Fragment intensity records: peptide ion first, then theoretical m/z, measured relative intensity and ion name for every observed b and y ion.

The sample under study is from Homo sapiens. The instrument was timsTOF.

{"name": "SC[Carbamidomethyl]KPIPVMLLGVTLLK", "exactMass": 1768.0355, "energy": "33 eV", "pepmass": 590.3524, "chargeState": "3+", "mz": [373.281,473.218,474.329,573.397,586.302,630.419,683.354,743.503,782.423,856.587,913.463,987.627,1026.547], "h": [409,541,555,777,437,618,389,430,430,784,999,381,305], "ann": ["y(3)","b(4)","y(4)","y(5)","b(5)","y(6)","b(6)","y(7)","b(7)","y(8)","b(8)","y(9)","b(9)"]}

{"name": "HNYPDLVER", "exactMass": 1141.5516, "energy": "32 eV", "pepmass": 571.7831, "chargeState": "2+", "mz": [415.172,516.314,627.252,631.341,728.394,740.336,891.457,968.447,1005.500], "h": [547,904,536,694,999,579,347,231,789], "ann": ["b(3)","y(4)","b(5)","y(5)","y(6)","b(6)","y(7)","b(8)","y(8)"]}

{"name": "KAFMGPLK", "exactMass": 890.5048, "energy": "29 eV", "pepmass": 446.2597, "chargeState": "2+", "mz": [260.197,357.250,414.271,478.248,535.270,545.312,632.323,692.380,745.407,763.417], "h": [631,999,300,142,358,541,636,620,337,946], "ann": ["y(2)","y(3)","y(4)","b(4)","b(5)","y(5)","b(6)","y(6)","b(7)","y(7)"]}

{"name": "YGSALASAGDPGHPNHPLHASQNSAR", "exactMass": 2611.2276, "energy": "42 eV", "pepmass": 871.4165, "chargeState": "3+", "mz": [492.245,492.254,563.282,650.314,733.359,783.388,860.425,870.418,871.916,1025.484,1061.002,1080.554,1117.544,1184.533], "h": [260,87,535,511,425,543,433,999,732,606,354,275,850,393], "ann": ["b(5)","y(9)++","b(6)","b(7)","y(7)","y(14)++","y(16)++","y(8)","b(18)++","y(20)++","y(21)++","y(10)","y(22)++","b(13)"]}

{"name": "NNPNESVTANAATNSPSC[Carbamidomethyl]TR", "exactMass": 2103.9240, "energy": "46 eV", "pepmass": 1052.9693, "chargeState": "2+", "mz": [229.093,523.229,569.231,620.282,656.263,707.314,755.332,821.357,993.442,1041.460,1064.479,1112.497,1249.559], "h": [999,674,116,511,685,999,790,837,558,593,883,441,837], "ann": ["b(2)","y(4)","b(5)","y(5)","b(6)","y(6)","b(7)","y(7)","y(9)","b(10)","y(10)","b(11)","y(12)"]}

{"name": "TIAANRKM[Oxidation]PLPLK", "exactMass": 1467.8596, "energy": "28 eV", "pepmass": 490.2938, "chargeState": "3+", "mz": [314.182,357.213,421.762,499.813,556.834,592.353,714.422,842.517,998.618,1112.661,1183.698], "h": [226,309,380,472,999,464,238,250,174,75,159], "ann": ["b(6)++","b(4)","y(7)++","y(8)++","y(9)++","y(10)++","y(6)","y(7)","y(8)","y(9)","y(10)"]}

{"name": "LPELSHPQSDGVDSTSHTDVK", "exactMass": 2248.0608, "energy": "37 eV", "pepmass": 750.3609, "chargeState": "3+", "mz": [340.187,361.208,394.201,437.717,451.740,453.271,495.256,573.275,581.280,599.315,630.815,677.362,686.347,688.328,738.334,774.414,786.860,787.394,855.390,874.427,898.906,989.453,1002.451,1019.969,1068.496], "h": [688,281,503,570,570,340,644,311,488,133,688,999,474,932,400,340,252,215,770,303,703,400,525,896,755], "ann": ["b(3)","y(3)","y(7)++","y(8)++","b(8)++","b(4)","b(9)++","y(11)++","b(11)++","y(5)","b(12)++","b(6)","y(6)","b(13)++","y(14)++","b(7)","y(15)++","y(7)","y(16)++","y(8)","y(17)++","y(9)","b(19)++","y(19)++","y(20)++"]}

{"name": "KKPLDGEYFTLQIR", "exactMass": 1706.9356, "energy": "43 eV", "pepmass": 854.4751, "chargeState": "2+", "mz": [257.197,288.203,467.334,529.346,630.393,777.462,931.488,940.525,1126.589,1241.616,1354.700,1451.753], "h": [691,839,506,715,728,999,617,913,111,419,876,863], "ann": ["b(2)","y(2)","b(4)","y(4)","y(5)","y(6)","b(8)","y(7)","y(9)","y(10)","y(11)","y(12)"]}

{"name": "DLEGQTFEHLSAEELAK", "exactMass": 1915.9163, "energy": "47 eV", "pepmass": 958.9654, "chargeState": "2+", "mz": [415.182,589.319,644.289,747.388,791.357,860.472,1057.458,1170.543,1273.642,1586.697], "h": [999,254,631,342,386,964,272,412,166,350], "ann": ["b(4)","y(5)","b(6)","y(7)","b(7)","y(8)","b(9)","b(10)","y(11)","b(14)"]}